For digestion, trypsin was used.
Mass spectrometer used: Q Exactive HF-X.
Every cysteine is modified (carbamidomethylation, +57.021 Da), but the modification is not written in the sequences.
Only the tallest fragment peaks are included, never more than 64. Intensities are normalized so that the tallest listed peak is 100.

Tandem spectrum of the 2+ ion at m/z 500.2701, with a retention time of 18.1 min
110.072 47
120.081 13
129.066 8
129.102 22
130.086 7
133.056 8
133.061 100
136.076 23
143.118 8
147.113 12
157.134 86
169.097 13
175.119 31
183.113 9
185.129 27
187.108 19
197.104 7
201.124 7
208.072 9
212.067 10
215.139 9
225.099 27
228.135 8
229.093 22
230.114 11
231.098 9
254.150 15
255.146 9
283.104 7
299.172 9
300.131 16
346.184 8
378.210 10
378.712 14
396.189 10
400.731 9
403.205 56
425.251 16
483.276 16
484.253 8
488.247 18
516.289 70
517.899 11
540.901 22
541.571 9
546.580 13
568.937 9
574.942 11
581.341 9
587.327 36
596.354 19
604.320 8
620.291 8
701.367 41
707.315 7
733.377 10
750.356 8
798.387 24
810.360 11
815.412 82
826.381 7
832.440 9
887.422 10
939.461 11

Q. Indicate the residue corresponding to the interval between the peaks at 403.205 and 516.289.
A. The difference is 113.084, which corresponds to leucine or isoleucine (L/I), residue mass 113.084.

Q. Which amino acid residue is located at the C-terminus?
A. R, arginine.

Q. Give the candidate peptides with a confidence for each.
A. AINNALGGNR, confident, 99%

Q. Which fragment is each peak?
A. 157.134: a2; 815.412: y8; 516.289: y5; 403.205: y4; 701.367: y7; 587.327: y6; 175.119: y1; 185.129: b2; 798.387: y8-NH3; 229.093: internal-GGN; 300.131: internal-NNA; 396.189: b4-NH3; 299.172: b3; 346.184: y3; 228.135: internal-LGG; 484.253: b5

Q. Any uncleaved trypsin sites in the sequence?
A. Zero.